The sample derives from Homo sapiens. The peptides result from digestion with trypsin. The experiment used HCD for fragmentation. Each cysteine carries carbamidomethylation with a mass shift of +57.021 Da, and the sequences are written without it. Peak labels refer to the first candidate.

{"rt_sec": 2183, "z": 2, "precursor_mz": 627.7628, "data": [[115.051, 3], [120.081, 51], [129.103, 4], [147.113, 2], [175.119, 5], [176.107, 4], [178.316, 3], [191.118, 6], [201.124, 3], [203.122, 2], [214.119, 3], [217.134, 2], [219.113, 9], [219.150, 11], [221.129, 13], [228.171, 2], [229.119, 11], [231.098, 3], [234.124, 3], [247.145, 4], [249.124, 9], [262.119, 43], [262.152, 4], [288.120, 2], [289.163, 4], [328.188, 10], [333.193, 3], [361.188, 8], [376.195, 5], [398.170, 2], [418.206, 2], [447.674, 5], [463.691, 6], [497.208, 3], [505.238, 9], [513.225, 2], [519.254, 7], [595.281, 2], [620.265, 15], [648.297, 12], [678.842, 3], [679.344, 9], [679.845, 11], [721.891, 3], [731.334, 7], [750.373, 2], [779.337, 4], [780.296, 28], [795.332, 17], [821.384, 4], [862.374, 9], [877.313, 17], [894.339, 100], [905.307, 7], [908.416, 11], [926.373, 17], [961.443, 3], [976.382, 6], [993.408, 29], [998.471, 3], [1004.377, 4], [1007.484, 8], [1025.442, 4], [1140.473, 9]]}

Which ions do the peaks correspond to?
b(1) = 115.051, F immonium = 120.081, y(1) = 175.119, int. VN = 214.119, int. FV-CO = 219.150, a(2) = 234.124, int. FV = 247.145, b(2) = 262.119, y(2) = 262.152, a(3) = 333.193, b(3) = 361.188, y(3) = 376.195, y(7)^2 = 447.674, y(8)^2 = 497.208, y(4) = 505.238, y(5) = 620.265, y(6) = 780.296, y(7)-NH3 = 877.313, y(7) = 894.339, y(8)-NH3 = 976.382, y(8) = 993.408, y(9) = 1140.473

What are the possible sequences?
[Carbamyl]-AFVNCDENSR, good